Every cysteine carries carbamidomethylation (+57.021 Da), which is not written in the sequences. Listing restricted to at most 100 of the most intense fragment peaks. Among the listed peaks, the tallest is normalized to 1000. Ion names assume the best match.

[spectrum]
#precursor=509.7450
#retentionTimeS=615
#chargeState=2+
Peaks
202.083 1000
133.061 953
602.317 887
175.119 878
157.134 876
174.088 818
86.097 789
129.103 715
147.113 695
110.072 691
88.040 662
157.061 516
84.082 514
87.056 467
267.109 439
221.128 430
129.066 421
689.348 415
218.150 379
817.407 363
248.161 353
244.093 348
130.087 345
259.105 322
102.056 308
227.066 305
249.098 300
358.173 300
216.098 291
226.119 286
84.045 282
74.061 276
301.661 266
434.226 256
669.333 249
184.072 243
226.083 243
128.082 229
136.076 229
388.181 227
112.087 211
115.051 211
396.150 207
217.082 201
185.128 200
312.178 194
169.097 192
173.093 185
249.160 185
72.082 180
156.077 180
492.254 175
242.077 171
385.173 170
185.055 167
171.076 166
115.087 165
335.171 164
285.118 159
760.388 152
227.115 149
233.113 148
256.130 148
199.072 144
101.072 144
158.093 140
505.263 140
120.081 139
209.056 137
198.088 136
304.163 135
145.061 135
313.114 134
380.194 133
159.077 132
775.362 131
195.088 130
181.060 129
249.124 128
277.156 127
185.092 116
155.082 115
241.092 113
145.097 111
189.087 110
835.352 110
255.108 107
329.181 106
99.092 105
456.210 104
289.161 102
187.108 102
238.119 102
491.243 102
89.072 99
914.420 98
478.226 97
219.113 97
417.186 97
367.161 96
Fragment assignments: 147.113 [y1], 218.150 [y2], 434.226 [y4], 505.263 [y5], 602.317 [y6], 301.661 [y6++], 689.348 [y7], 760.388 [y8], 817.407 [y9], 202.083 [b2], 259.105 [b3], 129.103 [y1-H2O], 130.087 [y1-NH3], 329.181 [y3-H2O], 184.072 [b2-H2O], 185.055 [b2-NH3], 241.092 [b3-H2O], 242.077 [b3-NH3], 313.114 [b4-NH3], 87.056 [a1], 174.088 [a2], 198.088 [internal-SGA-H2O], 216.098 [internal-SGA], 238.119 [internal-ASP-H2O], 256.130 [internal-ASP], 385.173 [internal-PASE], 456.210 [internal-PASEA], 84.045 [immonium E-H2O], 84.082 [immonium K-NH3], 102.056 [immonium E]
ID: NSGASPASEAK [secure, 99%]
Calculated monoisotopic mass: 1017.4727 Da; Backbone bonds with an ion: 8 of 10; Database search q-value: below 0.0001; Precursor neutral mass: 1017.475 Da

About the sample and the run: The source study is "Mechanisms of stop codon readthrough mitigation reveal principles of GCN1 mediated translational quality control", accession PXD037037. The study covers Caenorhabditis elegans and Homo sapiens. Protein digestion was performed with trypsin. Mass spectrometer Q Exactive HF, fragmentation HCD.